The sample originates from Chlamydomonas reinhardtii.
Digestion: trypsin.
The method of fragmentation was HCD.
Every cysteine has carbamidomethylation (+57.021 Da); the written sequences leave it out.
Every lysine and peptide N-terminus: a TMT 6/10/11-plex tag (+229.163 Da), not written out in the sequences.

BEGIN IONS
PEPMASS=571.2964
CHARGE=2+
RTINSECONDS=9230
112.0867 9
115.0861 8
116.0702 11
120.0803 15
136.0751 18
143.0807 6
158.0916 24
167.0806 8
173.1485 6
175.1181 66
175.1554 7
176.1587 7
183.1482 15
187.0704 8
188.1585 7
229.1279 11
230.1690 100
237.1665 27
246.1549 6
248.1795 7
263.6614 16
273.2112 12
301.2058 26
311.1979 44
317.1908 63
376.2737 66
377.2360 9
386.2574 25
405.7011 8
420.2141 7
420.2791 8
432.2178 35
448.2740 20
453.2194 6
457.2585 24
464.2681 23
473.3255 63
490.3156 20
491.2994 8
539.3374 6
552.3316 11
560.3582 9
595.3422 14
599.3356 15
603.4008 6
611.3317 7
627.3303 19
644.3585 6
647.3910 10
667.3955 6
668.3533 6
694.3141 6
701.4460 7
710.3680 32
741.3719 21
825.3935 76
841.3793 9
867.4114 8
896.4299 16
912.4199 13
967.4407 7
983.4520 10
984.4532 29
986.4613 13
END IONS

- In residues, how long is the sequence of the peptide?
  Its length is 8 residues.

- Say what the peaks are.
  {"R-NH3 immonium": 112.0867, "F immonium": 120.0803, "y1-NH3+": 158.0916, "y1+": 175.1181, "y2-NH3+": 229.1279, "whole tag": 230.1690, "y2+": 246.1549, "a1+": 273.2112, "b1+": 301.2058, "y3+": 317.1908, "a2+": 420.2791, "y4+": 432.2178, "b2+": 448.2740, "b3+": 595.3422, "y6+": 694.3141, "b4+": 710.3680, "b5+": 825.3935, "y7+": 841.3793, "b6+": 896.4299}

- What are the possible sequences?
  AFFDDAAR
Match confidence: 0.99

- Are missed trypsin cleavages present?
  Zero.

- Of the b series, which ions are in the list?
  b1, b2, b3, b4, b5 and b6.

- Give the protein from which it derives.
  Uncharacterized protein (CHLRE_02g142126v5, A8JDK1), residues 156 to 163.